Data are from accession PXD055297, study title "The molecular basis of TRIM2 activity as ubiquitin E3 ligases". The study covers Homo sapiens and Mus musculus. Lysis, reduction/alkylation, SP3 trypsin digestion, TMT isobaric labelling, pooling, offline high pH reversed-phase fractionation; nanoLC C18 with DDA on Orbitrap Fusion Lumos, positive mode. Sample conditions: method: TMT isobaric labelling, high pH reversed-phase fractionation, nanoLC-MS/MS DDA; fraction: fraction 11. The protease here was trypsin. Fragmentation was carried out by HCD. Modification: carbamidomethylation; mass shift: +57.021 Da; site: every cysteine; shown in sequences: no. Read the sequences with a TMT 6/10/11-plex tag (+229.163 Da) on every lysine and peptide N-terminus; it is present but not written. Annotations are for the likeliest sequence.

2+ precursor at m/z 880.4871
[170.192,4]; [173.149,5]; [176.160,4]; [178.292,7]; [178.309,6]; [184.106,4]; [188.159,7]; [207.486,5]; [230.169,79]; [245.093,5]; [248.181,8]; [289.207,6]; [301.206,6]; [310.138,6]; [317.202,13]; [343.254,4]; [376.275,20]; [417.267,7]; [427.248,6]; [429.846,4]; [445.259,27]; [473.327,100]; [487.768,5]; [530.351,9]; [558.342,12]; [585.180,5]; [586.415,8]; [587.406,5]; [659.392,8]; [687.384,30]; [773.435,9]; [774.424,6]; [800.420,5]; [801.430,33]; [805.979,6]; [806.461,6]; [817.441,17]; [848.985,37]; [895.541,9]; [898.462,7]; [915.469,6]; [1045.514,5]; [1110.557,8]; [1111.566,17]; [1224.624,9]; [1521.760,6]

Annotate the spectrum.
376.275 = y1; 473.327 = y2; 586.415 = y3; 317.202 = b1; 445.259 = b2; 558.342 = b3; 687.384 = b4; 801.430 = b5; 1045.514 = b7; 895.541 = y6-CH4SO; 427.248 = b2-H2O; 1110.557 = b8-CH4SO; 289.207 = a1; 417.267 = a2; 530.351 = a3; 659.392 = a4; 773.435 = a5; 245.093 = internal PM[Oxidation]; 230.169 = whole tag

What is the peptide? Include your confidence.
- SQLENPM[Oxidation]EIPK (confidence 0.99)